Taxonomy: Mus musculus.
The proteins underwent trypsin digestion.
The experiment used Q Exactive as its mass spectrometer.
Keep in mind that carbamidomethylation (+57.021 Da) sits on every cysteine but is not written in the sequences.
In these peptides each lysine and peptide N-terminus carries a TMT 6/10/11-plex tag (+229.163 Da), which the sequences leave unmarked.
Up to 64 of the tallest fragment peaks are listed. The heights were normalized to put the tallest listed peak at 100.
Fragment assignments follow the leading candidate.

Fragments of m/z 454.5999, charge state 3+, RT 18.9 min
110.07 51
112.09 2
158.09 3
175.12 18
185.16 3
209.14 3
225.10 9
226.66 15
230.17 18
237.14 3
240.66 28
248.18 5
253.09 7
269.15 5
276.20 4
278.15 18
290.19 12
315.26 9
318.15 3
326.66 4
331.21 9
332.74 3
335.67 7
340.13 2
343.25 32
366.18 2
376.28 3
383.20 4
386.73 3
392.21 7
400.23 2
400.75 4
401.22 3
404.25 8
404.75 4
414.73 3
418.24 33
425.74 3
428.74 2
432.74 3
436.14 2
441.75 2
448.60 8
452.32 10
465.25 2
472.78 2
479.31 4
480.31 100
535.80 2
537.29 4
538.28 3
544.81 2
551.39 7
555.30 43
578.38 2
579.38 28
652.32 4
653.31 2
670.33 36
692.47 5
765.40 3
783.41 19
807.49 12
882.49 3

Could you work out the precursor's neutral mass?
Evaluating 3 × (m/z − 1.00728) gives 1360.778 Da.

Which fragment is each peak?
ion	m/z
y1 +R	175.12
y3 +GV	331.21
y4 +S	418.24
y5 +H	555.30
y5^2+	278.15
y6 +D	670.33
y6^2+	335.67
y7 +I	783.41
y7^2+	392.21
y8 +V	882.49
y8^2+	441.75
b1 +I	343.25
b2 +H	480.31
b2^2+	240.66
b3 +V	579.38
b3^2+	290.19
b4 +I	692.47
b5 +D	807.49
b5^2+	404.25
b6^2+ +H	472.78
b8^2+ +SG	544.81
y1-NH3	158.09
y4-H2O	400.23
y4-NH3	401.22
y5-H2O	537.29
y5-NH3	538.28
y5-H2O^2+	269.15
y6-H2O	652.32
y6-H2O^2+	326.66
y7-H2O	765.40
y7-H2O^2+	383.20
y8-H2O^2+	432.74
b8-H2O^2+	535.80
a1	315.26
a2	452.32
a3	551.39
precursor-H2O^3+	448.60
HV-CO internal	209.14
HS internal	225.10
HV internal	237.14
DH internal	253.09
DHS internal	340.13
IDH internal	366.18
HVID internal	465.25
immonium H	110.07
immonium R-NH3	112.09
tag ion	230.17

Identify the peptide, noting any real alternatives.
IHVIDHSGVR
Assignment confidence: 99%

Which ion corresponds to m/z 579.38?
Peak at m/z 579.38, assigned b3: the first 3 residues (IHV), charge 1+.

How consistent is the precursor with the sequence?
The theoretical value, m/z 454.5999, yields a relative error of 0.0 ppm.

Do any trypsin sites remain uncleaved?
Missed sites: 0.